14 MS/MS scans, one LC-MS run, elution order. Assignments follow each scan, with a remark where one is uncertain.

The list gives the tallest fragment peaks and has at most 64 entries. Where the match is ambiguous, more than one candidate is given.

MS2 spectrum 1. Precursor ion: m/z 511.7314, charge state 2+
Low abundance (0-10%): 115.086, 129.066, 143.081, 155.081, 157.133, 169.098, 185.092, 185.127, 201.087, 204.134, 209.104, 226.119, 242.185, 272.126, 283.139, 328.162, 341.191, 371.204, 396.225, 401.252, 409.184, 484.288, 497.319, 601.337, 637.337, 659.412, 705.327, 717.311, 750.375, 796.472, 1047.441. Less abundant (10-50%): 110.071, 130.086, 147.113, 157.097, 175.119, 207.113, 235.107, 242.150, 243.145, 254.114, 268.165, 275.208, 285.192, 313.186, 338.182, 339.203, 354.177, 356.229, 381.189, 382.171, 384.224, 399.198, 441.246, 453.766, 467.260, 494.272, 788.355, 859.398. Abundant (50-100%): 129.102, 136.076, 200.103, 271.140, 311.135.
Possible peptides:
  YAAYTDYR	80%
Measured neutral mass: 1021.448 Da
What each peak is:
136.076: imm. Y
338.182: y2
207.113: a2
175.119: y1
788.355: y6
235.107: b2
859.398: y7

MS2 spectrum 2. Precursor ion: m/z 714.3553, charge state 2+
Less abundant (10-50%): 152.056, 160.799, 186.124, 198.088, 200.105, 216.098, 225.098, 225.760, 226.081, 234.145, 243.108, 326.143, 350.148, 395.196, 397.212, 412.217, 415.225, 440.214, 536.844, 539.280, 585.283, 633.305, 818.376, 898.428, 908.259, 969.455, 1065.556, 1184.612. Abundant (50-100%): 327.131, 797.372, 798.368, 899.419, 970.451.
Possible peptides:
  QNTLATPDSTYSK picked at isotope +2	90%
PTMs: none; Calculated monoisotopic mass: 1424.6783 Da; Source protein: Peptidase M48, Ste24p (yggG, Q1LJF4); Organism: Cupriavidus metallidurans; Measured neutral mass: 1426.696 Da (M+2 peak); Residues the ladder does not order: Q1-N2, T3-L4, P7-D8, S9-T10, S12-K13
What each peak is:
970.451: y9 13C
797.372: y7
327.131: b3-NH3
440.214: b4-NH3
243.108: b2
226.081: b2-NH3
585.283: y5
969.455: y9
234.145: y2
225.098: b2-H2O
397.212: y3
898.428: y8
326.143: b3-H2O

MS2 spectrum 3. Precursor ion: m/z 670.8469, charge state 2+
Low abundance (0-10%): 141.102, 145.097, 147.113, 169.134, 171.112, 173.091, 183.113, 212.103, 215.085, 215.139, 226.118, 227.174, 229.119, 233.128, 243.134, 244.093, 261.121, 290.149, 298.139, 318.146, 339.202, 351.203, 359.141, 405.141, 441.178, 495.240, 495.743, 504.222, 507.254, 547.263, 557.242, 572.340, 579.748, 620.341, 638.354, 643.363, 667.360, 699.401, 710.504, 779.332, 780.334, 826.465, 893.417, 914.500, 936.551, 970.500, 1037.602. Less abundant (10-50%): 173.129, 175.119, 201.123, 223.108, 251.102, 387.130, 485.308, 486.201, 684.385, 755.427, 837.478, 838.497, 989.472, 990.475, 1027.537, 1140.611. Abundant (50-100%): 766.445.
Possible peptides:
  N(+0.98)GMTVAPPSPQLK	98%
PTMs: deamidation on N1; Calculated monoisotopic mass: 1339.6806 Da; Mass error: -1.0 ppm; Source protein: TRAP-type transporter, periplasmic component / DctP analogue (Rmet_1874, Q1LM73); Organism: Cupriavidus metallidurans; Measured neutral mass: 1339.679 Da; Residues the ladder does not order: N1-M3, P10-L12
What each peak is:
766.445: y7
837.478: y8
485.308: y4
387.130: b4-H2O
486.201: b5-H2O
147.113: y1
936.551: y9
620.341: internal PPSPQL
507.254: internal PPSPQ
339.202: internal PQL
405.141: b4
1037.602: y10
557.242: b6-H2O
572.340: y5

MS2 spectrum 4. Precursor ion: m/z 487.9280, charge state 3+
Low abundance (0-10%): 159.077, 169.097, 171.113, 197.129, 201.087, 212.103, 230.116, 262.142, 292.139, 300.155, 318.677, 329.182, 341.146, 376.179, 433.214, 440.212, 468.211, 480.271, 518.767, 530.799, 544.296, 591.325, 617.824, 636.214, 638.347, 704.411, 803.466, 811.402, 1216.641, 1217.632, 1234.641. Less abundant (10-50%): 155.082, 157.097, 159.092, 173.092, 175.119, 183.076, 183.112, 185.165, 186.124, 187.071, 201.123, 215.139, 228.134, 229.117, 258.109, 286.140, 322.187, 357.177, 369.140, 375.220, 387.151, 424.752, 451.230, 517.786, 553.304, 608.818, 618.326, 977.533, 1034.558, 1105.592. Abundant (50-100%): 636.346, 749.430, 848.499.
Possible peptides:
  AGVEAGEVIK(+57.02)EFR	90%
PTMs: carbamidomethylation on K10; Calculated monoisotopic mass: 1460.7623 Da; Mass error: -0.1 ppm; Source protein: Large ribosomal subunit protein uL3 (rplC, Q1LI37); Organism: Cupriavidus metallidurans; Measured neutral mass: 1460.762 Da; Residues the ladder does not order: A1-V3
What each peak is:
749.430: y5
636.346: y4
848.499: y6
1034.558: y8
187.071: internal GE
322.187: y2
553.304: y9^2
258.109: internal EAG
286.140: internal GVE
201.123: internal VE-CO
451.230: y3
517.786: y8^2
229.117: internal VE
175.119: y1
173.092: internal EA-CO
183.076: internal EA-H2O
608.818: y10-H2O^2
424.752: y6^2
1105.592: y9
157.097: internal GV
357.177: b4
228.134: b3
375.220: y5^2
977.533: y7
387.151: internal EAGE
329.182: a4
201.087: internal EA
617.824: y10^2
480.271: y7-H2O^2
1234.641: y10
159.077: internal GE-CO
544.296: y9-H2O^2
300.155: internal VEA
318.677: y4^2
1216.641: y10-H2O

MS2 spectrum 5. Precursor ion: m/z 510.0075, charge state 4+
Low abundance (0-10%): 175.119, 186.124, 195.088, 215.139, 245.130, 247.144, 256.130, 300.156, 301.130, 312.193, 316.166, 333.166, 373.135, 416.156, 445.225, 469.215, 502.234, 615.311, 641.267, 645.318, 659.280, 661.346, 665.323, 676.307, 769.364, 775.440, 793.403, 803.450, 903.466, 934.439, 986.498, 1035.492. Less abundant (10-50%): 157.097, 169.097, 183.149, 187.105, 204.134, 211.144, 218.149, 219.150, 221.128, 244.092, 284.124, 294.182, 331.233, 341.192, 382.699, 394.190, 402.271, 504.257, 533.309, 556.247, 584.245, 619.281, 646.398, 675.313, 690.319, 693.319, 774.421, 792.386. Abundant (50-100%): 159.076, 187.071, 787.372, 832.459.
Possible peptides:
  VGESK(+57.02)SFPLTFPADYHGK	55%
  (+57.02)-VGESKSFPLTFPADYHGK	15%
Measured neutral mass: 2036.001 Da
What each peak is for the leading candidate:
787.372: y7
394.190: y7^2
690.319: y6
792.386: b7
341.192: y3
619.281: y5
504.257: y4
294.182: internal PLT-H2O
584.245: internal PADYH
187.105: y2-NH3
157.097: b2
284.124: internal PAD
204.134: y2
316.166: internal FPA
312.193: internal PLT
934.439: y8
186.124: y2-H2O
1035.492: y9
769.364: y7-H2O
445.225: b8^2
641.267: internal PADYHG
645.318: b6
416.156: internal DYH

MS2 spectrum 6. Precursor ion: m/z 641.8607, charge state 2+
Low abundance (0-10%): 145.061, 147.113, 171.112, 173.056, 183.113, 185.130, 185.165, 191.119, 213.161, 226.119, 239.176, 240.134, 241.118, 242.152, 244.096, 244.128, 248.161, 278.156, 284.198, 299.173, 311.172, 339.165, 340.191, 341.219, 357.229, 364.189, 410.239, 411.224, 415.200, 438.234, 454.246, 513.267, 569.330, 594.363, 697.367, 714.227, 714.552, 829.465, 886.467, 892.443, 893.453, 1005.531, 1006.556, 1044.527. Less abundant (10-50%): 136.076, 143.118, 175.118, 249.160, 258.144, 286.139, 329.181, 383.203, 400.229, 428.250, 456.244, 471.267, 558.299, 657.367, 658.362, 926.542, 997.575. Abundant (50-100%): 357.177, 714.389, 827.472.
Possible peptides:
  N(+0.98)GLAVIGVSAPQR	99%
PTMs: deamidation on N1; Calculated monoisotopic mass: 1281.7041 Da; Mass error: +2.1 ppm; Source protein: Arginine--tRNA ligase (argS, Q1LS94); Organism: Cupriavidus metallidurans; Measured neutral mass: 1281.707 Da; Residues the ladder does not order: N1-G2, P11-Q12
What each peak is:
714.389: y7
827.472: y8
357.177: b4
286.139: b3
926.542: y9
329.181: a4
383.203: y3-NH3
558.299: y5
456.244: b5
428.250: a5
997.575: y10
258.144: a3
657.367: y6
143.118: internal GL-CO
400.229: y3
471.267: y4
175.118: y1
171.112: internal GL
185.130: internal LA
339.165: b4-H2O
226.119: internal PQ
145.061: a2
242.152: internal GLA
185.165: internal VI-CO
173.056: b2
569.330: b6
284.198: internal LAV
438.234: b5-H2O
244.128: internal GVS
213.161: internal VI
341.219: internal GLAV
697.367: y7-NH3

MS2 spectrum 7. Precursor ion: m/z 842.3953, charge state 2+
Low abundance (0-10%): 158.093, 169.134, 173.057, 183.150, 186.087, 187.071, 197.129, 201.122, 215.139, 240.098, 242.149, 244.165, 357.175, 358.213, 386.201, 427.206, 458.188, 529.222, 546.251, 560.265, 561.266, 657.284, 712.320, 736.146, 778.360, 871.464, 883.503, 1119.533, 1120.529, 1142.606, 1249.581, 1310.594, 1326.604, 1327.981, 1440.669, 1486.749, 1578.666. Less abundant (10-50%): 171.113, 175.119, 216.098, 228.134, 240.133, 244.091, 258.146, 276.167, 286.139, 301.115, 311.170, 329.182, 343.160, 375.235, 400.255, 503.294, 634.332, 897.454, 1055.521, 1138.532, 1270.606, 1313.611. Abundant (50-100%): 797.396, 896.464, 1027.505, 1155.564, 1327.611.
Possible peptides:
  AN(+0.98)GLGDQMVYMQVTR	98%
PTMs: deamidation on N2; Calculated monoisotopic mass: 1682.7756 Da; Mass error: +0.2 ppm; Source protein: D-amino-acid transaminase, aminotransferase class IV ( D-alanine transaminase) (dat, Q1LL48); Organism: Cupriavidus metallidurans; Measured neutral mass: 1682.776 Da; Residues the ladder does not order: A1-N2
What each peak is:
1327.611: y11
797.396: y6
1027.505: y8
896.464: y7
1155.564: y9
329.182: a4
634.332: y5
1270.606: y10
175.119: y1
244.091: b3
503.294: y4
1138.532: y9-NH3
171.113: internal GL
286.139: internal N(+0.98)GL
375.235: y3
228.134: internal QV
276.167: y2
343.160: internal N(+0.98)GLG
216.098: a3
301.115: internal GDQ
187.071: b2
657.284: b7
529.222: b6
1310.594: y11-NH3
357.175: b4
158.093: y1-NH3
173.057: internal N(+0.98)G
201.122: internal VT
358.213: y3-NH3

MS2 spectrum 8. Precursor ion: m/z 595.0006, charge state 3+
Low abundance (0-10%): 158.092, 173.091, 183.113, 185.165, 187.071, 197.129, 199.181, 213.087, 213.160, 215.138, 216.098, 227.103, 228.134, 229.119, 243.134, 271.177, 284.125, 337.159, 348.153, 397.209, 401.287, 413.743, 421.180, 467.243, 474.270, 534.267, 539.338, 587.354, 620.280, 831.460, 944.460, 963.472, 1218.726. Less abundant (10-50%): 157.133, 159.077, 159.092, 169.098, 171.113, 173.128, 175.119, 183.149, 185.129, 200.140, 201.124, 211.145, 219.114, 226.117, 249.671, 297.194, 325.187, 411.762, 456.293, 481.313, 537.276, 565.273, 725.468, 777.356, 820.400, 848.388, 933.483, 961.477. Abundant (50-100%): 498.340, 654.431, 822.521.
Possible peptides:
  LN(+0.98)AQHPDALPAGVPIIR	90%
  LNAQ(+0.98)HPDALPAGVPIIR	5%
PTMs: deamidation on N2; Calculated monoisotopic mass: 1781.9788 Da; Mass error: +0.6 ppm; Source protein: 2-ketoacid reductase (ycdW, Q1LS72); Organism: Cupriavidus metallidurans; Measured neutral mass: 1781.980 Da; Residues the ladder does not order: L1-N2, A3-H5, P6-D7, G12-V13
What each peak is for the leading candidate:
498.340: y4
822.521: y8
654.431: y6
725.468: y7
848.388: b8
175.119: y1
183.149: internal LP-CO
961.477: b9
226.117: internal PAG
565.273: b5
537.276: a5
169.098: internal PA
157.133: internal AL-CO
481.313: y4-NH3
249.671: y4^2
211.145: internal LP
411.762: y8^2
820.400: a8
201.124: a2
777.356: b7
325.187: internal PAGV
933.483: a9
185.129: internal AL
159.077: internal N(+0.98)A-CO
158.092: y1-NH3
187.071: internal N(+0.98)A
229.119: b2
271.177: y2-NH3
213.087: internal PD
337.159: internal AQH
1218.726: y12
228.134: internal AGV
197.129: internal VP
401.287: y3
944.460: b9-NH3
284.125: internal PDA
397.209: internal PDAL

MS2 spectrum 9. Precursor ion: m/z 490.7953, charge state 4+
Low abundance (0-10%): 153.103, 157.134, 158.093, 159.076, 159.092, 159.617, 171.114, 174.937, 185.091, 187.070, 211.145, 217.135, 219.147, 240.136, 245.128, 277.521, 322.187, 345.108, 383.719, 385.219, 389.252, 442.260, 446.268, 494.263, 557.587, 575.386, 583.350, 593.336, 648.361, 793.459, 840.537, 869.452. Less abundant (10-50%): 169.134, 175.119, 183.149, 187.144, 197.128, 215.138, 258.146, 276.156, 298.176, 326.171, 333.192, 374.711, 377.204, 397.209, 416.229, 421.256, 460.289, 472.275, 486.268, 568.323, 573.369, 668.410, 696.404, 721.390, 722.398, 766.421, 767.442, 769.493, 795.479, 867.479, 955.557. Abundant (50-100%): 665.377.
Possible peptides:
  RIDTPLVPLDAPVIAGK(+57.02)K	70%
Measured neutral mass: 1959.152 Da
What each peak is:
696.404: b6
486.268: b4
769.493: y7
668.410: a6
460.289: y4
955.557: y9
795.479: b7
573.369: y5
389.252: y3
583.350: y11^2
385.219: b3
840.537: y8

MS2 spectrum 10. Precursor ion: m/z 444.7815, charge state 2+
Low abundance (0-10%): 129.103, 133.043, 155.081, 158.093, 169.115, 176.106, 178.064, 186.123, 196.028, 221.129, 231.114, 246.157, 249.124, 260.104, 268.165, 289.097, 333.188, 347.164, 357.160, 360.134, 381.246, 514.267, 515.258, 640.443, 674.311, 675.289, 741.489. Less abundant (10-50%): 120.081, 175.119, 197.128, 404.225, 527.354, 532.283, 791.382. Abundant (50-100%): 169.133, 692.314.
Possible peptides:
  FTLPGLLK	70%
Measured neutral mass: 887.548 Da
What each peak is:
120.081: imm. F
527.354: y5
221.129: a2
231.114: b2-H2O
640.443: y6
129.103: y1-H2O
741.489: y7
249.124: b2

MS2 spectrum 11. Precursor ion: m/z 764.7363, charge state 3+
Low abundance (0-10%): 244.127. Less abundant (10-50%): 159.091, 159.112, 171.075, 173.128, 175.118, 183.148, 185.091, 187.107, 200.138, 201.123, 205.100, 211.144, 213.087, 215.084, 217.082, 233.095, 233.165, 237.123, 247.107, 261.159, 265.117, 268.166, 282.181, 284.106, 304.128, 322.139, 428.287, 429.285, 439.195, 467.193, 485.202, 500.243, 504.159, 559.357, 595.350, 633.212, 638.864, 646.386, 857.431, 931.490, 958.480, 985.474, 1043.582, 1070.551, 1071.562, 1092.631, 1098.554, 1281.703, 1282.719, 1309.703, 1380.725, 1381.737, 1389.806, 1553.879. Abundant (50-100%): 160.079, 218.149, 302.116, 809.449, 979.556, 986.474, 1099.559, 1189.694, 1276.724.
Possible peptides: no confident match
Measured neutral mass: 2291.187 Da

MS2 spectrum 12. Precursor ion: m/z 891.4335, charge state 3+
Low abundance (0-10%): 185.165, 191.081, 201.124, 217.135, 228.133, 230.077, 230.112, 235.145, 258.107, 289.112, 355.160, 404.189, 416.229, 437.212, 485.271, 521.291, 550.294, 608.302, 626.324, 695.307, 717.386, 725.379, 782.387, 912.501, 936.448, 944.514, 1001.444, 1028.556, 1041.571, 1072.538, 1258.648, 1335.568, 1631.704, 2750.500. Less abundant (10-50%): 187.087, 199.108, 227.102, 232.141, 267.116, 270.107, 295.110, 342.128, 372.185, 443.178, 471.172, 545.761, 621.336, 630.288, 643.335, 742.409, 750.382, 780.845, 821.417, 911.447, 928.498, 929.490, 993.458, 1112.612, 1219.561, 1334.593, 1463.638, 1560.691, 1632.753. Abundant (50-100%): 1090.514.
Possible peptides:
  (+57.02)-DKAITGVWLAPEDEPGDAEALFDR	45%
  DK(+57.02)AITGVWLAPEDEPGDAEALFDR	25%
Measured neutral mass: 2671.279 Da
What each peak is for the leading candidate:
1090.514: y10
1560.691: y14
742.409: b7
342.128: internal PED
928.498: b8
821.417: y7
471.172: internal PEDE
227.102: internal PE
1219.561: y11
1334.593: y12
621.336: y5
993.458: y9
1112.612: b10
199.108: internal PE-CO
780.845: y14^2
911.447: b8-NH3
643.335: b6
750.382: y6
372.185: b3
545.761: y10^2
1463.638: y13
270.107: internal PGD
485.271: b4
1041.571: b9
626.324: b6-NH3
550.294: y4
936.448: y8
1631.704: y15
725.379: b7-NH3
521.291: b9^2
437.212: y3
355.160: b3-NH3

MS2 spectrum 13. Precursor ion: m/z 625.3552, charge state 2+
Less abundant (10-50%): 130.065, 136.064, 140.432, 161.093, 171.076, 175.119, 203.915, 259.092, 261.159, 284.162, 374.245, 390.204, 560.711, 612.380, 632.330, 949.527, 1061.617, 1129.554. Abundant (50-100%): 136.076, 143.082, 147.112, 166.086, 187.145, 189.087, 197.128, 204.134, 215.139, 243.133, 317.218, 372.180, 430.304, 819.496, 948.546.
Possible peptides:
  STLEELFLLGK	99%
PTMs: none; Calculated monoisotopic mass: 1248.6966 Da; Mass error: -0.6 ppm; Source protein: NADH-quinone oxidoreductase (nuoG, Q1LPV7); Organism: Cupriavidus metallidurans; Measured neutral mass: 1248.696 Da; Residues the ladder does not order: S1-T2, E5-F7
What each peak is:
204.134: y2
317.218: y3
147.112: y1
948.546: y8
189.087: b2
819.496: y7
430.304: y4
1061.617: y9
284.162: b3-H2O
171.076: b2-H2O
374.245: internal LFL
161.093: a2
390.204: internal ELF

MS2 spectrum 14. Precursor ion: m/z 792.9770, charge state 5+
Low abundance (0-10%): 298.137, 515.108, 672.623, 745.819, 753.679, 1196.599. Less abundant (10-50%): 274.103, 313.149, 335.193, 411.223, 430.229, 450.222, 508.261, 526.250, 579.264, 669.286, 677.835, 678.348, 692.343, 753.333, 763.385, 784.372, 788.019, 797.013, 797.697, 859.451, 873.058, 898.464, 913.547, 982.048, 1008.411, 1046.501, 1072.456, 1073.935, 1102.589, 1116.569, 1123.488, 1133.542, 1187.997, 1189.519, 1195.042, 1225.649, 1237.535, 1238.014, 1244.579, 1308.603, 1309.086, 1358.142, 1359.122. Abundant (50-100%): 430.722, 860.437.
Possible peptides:
  LKPGGYIHC(+57.02)ATDWEEYAHQMVEVLSGEPALEN(+0.98)TSK	90%
PTMs: carbamidomethylation on C9 and deamidation on N32; Calculated monoisotopic mass: 3959.8346 Da; Mass error: +3.5 ppm; Source protein: tRNA (guanine-N(7)-)-methyltransferase (trmB, Q1LJU9); Organism: Cupriavidus metallidurans; Measured neutral mass: 3959.849 Da; Residues the ladder does not order: L1-L24, G26-E27, T33-K35
What each peak is:
860.437: y8
430.722: y8^2
763.385: y7
692.343: y6
450.222: y4
335.193: y3
579.264: y5
1133.542: y11
1046.501: y10
526.250: internal PALEN(+0.98)
274.103: internal SGE
411.223: internal EPAL
298.137: internal EPA

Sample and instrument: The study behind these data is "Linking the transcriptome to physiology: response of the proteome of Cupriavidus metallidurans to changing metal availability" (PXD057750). The sample under study is from Cupriavidus metallidurans CH34. The sample: medium: Tris-buffered mineral salt medium with sodium gluconate. Proteolysis: trypsin. How were the spectra acquired? On Orbitrap Exploris 480, using HCD.